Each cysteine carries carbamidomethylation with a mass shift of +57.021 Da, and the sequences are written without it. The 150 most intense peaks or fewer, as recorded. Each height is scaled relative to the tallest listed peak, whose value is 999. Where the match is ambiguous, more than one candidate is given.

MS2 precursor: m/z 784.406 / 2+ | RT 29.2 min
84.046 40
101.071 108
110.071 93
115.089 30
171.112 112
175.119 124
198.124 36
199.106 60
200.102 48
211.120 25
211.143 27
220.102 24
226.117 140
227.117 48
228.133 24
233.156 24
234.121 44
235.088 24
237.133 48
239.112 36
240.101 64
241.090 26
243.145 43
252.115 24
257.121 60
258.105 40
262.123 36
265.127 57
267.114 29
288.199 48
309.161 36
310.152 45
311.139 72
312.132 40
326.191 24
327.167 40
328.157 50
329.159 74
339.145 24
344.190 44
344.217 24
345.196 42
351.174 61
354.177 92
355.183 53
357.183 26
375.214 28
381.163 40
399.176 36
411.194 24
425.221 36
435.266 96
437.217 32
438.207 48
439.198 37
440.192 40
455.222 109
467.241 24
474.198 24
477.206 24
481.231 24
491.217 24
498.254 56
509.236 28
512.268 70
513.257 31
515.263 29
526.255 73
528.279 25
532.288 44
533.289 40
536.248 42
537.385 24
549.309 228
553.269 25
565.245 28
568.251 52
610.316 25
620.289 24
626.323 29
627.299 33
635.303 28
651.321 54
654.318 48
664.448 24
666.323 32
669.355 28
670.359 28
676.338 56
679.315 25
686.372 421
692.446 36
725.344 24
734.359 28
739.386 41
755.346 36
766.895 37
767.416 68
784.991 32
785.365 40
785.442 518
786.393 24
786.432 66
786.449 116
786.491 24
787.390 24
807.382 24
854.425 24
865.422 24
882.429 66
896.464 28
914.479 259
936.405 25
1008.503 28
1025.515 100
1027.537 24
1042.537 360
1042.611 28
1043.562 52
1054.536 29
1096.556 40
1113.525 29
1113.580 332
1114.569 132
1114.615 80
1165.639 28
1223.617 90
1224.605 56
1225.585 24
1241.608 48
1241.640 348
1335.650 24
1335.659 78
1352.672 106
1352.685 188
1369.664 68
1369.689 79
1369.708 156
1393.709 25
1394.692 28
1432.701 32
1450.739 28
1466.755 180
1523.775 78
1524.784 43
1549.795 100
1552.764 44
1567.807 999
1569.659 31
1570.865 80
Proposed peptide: TPQQAQEVHNFLR, 90%
Elemental formula: C68H106N22O21
Protein: Triosephosphate isomerase (TPI1_1, A5A6F9)
Protein positions: 181-193
Taxon: Schistosoma haematobium
Cleavage: one end was not made by the enzyme
Assigned peaks:
686.372  y5
1042.537  y8
1241.640  y10
1113.580  y9
914.479  y7
549.309  y4
1466.755  y12
226.117  internal-PQ
175.119  y1
171.112  a2
455.222  b4
101.071  imm Q
1352.672  y11-NH3
1025.515  y8-NH3
435.266  y3
110.071  imm H
354.177  internal-PQQ
1223.617  y10-H2O
1369.689  y11
526.255  b5
882.429  b8
351.174  internal-VHN
199.106  b2
257.121  internal-QQ
676.338  y11-H2O²⁺
1224.605  y10-NH3
328.157  internal-QQA
654.318  b6
200.102  internal-QA
237.133  internal-VH
288.199  y2
438.207  b4-NH3
532.288  y4-NH3
258.105  internal-QE
1096.556  y9-NH3
327.167  b3
399.176  internal-HNF
198.124  internal-PQ-CO
309.161  b3-H2O
437.217  b4-H2O
513.257  y8-NH3²⁺
626.323  a6
509.236  b5-NH3
669.355  y5-NH3
896.464  y7-H2O
553.269  internal-PQQAQ

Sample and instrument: The sample under study is from Schistosoma haematobium. Conditions of this sample: run type: fraction series; strain: Egyptian strain; extract: OFFGEL fraction, trypsin digest; fraction: 16. Peptides were produced with trypsin as the protease. Instrument for these spectra: TripleTOF 5600.